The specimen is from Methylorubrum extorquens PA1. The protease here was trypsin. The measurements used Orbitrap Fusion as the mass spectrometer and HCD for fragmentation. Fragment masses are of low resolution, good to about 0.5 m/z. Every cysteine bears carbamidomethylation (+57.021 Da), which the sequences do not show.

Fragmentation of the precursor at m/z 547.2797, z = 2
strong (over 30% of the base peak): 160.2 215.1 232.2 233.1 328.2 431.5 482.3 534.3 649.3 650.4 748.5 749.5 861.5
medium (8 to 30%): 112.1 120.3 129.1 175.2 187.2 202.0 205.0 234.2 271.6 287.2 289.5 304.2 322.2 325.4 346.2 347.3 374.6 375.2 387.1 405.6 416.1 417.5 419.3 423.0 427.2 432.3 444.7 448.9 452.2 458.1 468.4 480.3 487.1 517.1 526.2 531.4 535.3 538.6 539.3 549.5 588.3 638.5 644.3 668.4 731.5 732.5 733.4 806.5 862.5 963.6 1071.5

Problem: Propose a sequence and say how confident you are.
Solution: MTIVDACRK
Reliability: good, 95%

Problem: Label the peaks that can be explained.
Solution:
- y(4)+, 534.3
- y(5)+, 649.3
- y(5)++, 325.4
- y(6)+, 748.5
- y(7)+, 861.5
- y(7)++, 431.5
- b(2)+, 233.1
- b(3)+, 346.2
- y(1)-H2O+, 129.1
- b(2)-H2O+, 215.1
- b(3)-H2O+, 328.2
- b(4)-H2O+, 427.2
- y(4)+ isotope, 535.3
- y(5)+ isotope, 650.4
- y(7)+ isotope, 862.5

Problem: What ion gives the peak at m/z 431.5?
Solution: Peak m/z 431.5 -> y(7)++: the last 7 residues (IVDACRK), charge 2+.